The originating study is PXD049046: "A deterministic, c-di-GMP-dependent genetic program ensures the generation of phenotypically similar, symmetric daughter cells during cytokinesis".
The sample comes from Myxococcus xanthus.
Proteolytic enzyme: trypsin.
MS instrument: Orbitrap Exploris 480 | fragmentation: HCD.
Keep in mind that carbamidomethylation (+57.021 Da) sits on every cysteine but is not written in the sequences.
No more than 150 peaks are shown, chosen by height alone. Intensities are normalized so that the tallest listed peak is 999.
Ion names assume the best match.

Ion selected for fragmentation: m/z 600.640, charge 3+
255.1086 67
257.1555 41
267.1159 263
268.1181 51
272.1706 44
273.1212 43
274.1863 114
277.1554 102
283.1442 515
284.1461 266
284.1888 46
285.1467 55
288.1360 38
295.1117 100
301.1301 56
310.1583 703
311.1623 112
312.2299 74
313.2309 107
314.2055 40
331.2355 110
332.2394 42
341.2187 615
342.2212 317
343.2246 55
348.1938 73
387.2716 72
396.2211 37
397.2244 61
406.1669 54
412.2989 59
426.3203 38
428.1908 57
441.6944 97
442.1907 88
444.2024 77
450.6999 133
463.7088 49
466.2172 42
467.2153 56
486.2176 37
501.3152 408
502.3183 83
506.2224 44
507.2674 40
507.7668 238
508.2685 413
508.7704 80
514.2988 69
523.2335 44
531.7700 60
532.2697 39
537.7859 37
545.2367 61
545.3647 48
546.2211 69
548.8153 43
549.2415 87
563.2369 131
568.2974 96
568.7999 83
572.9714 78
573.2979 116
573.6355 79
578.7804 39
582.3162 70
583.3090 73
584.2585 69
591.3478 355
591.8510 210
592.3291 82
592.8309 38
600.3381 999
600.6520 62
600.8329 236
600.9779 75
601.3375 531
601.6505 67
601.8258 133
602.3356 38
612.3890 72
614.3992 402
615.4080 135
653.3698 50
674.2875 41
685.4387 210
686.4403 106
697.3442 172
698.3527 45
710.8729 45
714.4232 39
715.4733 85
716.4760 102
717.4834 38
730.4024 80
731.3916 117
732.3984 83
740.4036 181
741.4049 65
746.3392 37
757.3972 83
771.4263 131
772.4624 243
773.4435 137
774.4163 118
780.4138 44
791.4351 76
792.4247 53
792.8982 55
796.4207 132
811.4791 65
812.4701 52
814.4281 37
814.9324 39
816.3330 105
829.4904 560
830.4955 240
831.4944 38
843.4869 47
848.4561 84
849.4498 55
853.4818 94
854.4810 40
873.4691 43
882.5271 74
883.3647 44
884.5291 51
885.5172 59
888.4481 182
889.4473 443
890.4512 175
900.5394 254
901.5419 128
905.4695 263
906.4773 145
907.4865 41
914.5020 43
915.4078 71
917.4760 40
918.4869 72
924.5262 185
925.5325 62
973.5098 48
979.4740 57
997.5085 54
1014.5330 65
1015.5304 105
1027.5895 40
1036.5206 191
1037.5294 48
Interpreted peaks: 274.1863 y2 | 387.2716 y3 | 501.3152 y4 | 614.3992 y5 | 685.4387 y6 | 772.4624 y7 | 829.4904 y8 | 900.5394 y9 | 792.8982 y13++ | 546.2211 b6 | 450.6999 b7++ | 486.2176 b8++ | 811.4791 y8-H2O | 812.4701 y8-NH3 | 882.5271 y9-H2O | 883.3647 b7-NH3 | 441.6944 b7-H2O++ | 442.1907 b7-NH3++ | 506.2224 b9-NH3++ | 549.2415 b10-H2O++ | 255.1086 internal GTN-H2O | 273.1212 internal GTN | 341.2187 internal LNL | 342.2212 internal LNL 13C | 343.2246 internal LNL 13C2 | 502.3183 y4 13C | 615.4080 y5 13C | 686.4403 y6 13C | 830.4955 y8 13C | 831.4944 y8 13C2 | 901.5419 y9 13C
Likeliest peptide: ASGTNDK(bio)AGSALNLVR
Reliability: very likely
Theoretical neutral mass: 1798.8996 Da | Matched intensity: 27% | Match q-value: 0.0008 | Neutral mass: 1798.898 Da | Order not fixed by the main ion series: A1-G3, T4-D6, V15-R16